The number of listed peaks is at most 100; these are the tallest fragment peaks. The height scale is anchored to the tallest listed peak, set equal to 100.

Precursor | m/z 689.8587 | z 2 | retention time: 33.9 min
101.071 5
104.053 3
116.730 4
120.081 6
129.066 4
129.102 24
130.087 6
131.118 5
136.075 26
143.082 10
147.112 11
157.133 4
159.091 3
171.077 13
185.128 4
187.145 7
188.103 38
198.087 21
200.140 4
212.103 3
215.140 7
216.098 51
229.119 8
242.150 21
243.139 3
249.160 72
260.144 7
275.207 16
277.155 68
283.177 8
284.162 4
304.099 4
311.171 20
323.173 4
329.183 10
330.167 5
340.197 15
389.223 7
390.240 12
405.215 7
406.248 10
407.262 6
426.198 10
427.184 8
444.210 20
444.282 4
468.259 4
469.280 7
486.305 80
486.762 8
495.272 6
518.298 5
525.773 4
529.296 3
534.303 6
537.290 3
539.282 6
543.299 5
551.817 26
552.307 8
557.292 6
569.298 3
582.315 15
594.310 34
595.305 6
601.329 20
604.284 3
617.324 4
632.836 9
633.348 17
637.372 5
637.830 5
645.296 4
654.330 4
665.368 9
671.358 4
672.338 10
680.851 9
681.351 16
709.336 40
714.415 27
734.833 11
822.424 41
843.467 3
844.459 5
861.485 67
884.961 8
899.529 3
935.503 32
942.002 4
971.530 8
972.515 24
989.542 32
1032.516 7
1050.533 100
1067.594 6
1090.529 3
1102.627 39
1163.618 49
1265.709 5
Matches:
- NTIDLIDGMMKK, probability 99%
Chemical formula: C58H103N15O19S2
Calculated mass: 1377.6996 Da
Error: +2.3 ppm
Bonds covered: 11 of 11
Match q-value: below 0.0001
Protein match: Lipoprotein (Celly_0023, F0RFB6)
Residues: 188-199
Precursor neutral mass: 1377.703 Da
Fragment matches:
y9 1050.53
b2 216.10
y10 1163.62
y7 822.42
y6 709.34
a2 188.10
y5 594.31
y8 935.50
y1-H2O 129.10
b2-H2O 198.09
b3-H2O 311.17
b4 444.21
y2 275.21
precursor-NH3++ 681.35
y10++ 582.32
y1 147.11
b3 329.18
b4-H2O 426.20
y3 406.25
y11++ 632.84
precursor-H2O++ 680.85
internal ID 229.12
b4-NH3 427.18
y9-H2O 1032.52
internal TI 215.14
internal MK 260.14
y3-NH3 389.22
internal TI-CO 187.15
b5-H2O 539.28
b5 557.29
y1-NH3 130.09
internal TID 330.17
internal DGM 304.10
y9++ 525.77
y8++ 468.26
a5 529.30
immonium M 104.05
y4 537.29
Likely co-fragmented peptide: LYLQFLDPNKK (2+), giving b2 277.16, b3 390.24, y4 486.31, b4 518.30, y5 601.33, b5 665.37, y6 714.42, y7 861.49, y8 989.54, y9 1102.63

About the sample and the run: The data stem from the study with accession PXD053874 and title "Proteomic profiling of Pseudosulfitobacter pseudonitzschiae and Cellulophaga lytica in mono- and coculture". The study's record names Cellulophaga lytica and Pseudosulfitobacter pseudonitzschiae. Recorded for this sample: material: cells from agar colonies; medium: RMAR agar (1.2% agar). The sample was digested using trypsin. The spectra come from Orbitrap Exploris 480, and fragmentation was by HCD.